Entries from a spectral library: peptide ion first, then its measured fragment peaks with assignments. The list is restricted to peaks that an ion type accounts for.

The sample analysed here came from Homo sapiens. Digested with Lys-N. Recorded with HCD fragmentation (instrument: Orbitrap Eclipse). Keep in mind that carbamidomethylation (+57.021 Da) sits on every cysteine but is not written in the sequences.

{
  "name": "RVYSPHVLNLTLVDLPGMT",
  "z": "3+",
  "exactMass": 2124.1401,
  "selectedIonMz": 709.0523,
  "peakList": [[120.081, 30, "b_2-NH3++"], [127.087, 9, "int PG-CO"], [136.076, 19, "imm. Y"], [155.082, 41, "int PG"], [251.105, 14, "y_2"], [286.122, 25, "int PGM"], [370.697, 35, "b_6++"], [387.170, 13, "y_4-H2O"], [405.180, 58, "y_4"], [420.230, 31, "b_7++"], [476.773, 14, "b_8++"], [533.795, 39, "b_9++"], [590.338, 54, "b_10++"], [631.854, 79, "b_11-H2O++"], [640.861, 45, "b_11++"], [688.398, 47, "b_12-H2O++"], [697.402, 22, "b_12++"], [740.388, 14, "b_6"], [804.454, 100, "b_14++"], [811.458, 12, "a_7"], [839.450, 28, "b_7"], [952.529, 13, "b_8"]]
}
Est. probability: 99%